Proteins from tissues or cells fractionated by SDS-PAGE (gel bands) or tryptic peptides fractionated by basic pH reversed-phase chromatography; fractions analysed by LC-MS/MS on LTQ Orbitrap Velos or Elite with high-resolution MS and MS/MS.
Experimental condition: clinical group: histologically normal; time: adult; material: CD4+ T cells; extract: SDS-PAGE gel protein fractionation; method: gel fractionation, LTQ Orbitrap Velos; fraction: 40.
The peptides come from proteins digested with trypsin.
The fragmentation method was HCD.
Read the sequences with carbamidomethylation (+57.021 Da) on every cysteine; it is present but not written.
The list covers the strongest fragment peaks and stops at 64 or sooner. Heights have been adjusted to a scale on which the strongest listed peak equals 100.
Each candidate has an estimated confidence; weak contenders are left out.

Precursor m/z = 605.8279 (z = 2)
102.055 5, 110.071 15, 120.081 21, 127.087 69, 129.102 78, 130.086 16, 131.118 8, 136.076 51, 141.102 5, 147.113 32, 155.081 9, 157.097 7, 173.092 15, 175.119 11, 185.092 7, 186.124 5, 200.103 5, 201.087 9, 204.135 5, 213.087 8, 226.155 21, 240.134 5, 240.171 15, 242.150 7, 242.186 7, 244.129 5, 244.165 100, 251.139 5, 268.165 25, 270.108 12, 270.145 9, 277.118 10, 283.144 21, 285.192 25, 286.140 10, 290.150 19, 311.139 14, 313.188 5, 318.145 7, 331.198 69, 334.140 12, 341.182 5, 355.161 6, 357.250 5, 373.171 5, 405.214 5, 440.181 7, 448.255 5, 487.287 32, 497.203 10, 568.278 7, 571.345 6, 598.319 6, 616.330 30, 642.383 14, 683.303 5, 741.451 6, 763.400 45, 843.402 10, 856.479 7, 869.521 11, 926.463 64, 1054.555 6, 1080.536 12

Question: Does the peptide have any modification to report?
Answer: The answer is yes: carbamylation on the N-terminus.

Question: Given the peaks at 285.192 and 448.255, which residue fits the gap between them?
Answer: The interval measures 163.063 and matches tyrosine (Y), residue mass 163.063.

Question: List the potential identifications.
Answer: [+43.0058]-IKYFEGVSPK (0.99)

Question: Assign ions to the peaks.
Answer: [(244.165, "y2"), (129.102, "a1"), (331.198, "y3"), (926.463, "y8"), (136.076, "imm Y"), (763.400, "y7"), (487.287, "y5"), (147.113, "y1"), (616.330, "y6"), (285.192, "b2"), (268.165, "b2-17"), (226.155, "y2-18"), (283.144, "internal YF-28"), (120.081, "imm F"), (130.086, "y1-17"), (311.139, "internal YF"), (334.140, "internal FEG"), (286.140, "internal EGV"), (277.118, "internal FE"), (497.203, "internal YFEG"), (157.097, "b1"), (185.092, "internal SP"), (440.181, "internal YFE"), (568.278, "internal KYFE"), (1054.555, "y9"), (598.319, "y6-18"), (341.182, "internal GVSP"), (244.129, "internal GVS"), (373.171, "internal EGVS"), (102.055, "imm E"), (448.255, "b3"), (313.188, "y3-18")]

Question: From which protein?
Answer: DNA-dependent protein kinase catalytic subunit (PRKDC, P78527), residues 680 to 689.

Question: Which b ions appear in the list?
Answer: b1, b2 and b3.

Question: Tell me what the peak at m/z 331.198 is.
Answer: m/z: 331.198 | Ion: y3 | Description: the last 3 residues (SPK), charge 1+

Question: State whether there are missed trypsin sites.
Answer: The missed-cleavage count is 1, with no cut after K2.